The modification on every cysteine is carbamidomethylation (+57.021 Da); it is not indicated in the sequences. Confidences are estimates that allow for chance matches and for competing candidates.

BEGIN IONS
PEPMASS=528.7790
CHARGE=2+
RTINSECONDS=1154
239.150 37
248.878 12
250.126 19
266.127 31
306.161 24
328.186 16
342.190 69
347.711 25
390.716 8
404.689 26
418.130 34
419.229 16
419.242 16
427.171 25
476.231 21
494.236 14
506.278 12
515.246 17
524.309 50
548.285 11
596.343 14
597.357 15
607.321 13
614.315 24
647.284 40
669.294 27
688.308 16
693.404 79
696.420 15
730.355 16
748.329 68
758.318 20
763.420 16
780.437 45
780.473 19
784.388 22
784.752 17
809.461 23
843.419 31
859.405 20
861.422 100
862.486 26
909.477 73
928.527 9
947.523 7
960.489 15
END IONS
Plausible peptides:
1. FESPAHLQK: 0.99
Molecular formula: C48H73N13O14
Calculated mass: 1055.5400 Da
Precursor error: +3.3 ppm
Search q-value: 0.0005
Protein: N5-carboxyaminoimidazole ribonucleotide synthase (purK, A0A1J7BXD3)
Residues: 127-135
Protein's organism: Flavobacterium johnsoniae
Precursor neutral mass: 1055.543 Da
Stretches of unproven order: A5-H6, L7-K9
Fragment matches: 390.72 -> y7^2, 596.34 -> y5, 669.29 -> b6, 693.40 -> y6, 763.42 -> y7-NH3, 780.44 -> y7, 909.48 -> y8

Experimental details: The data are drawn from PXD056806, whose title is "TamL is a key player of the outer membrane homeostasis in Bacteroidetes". The sample analysed here came from Flavobacterium johnsoniae. Sample conditions: medium: CYE medium. Protease used: trypsin. MS used: timsTOF Pro.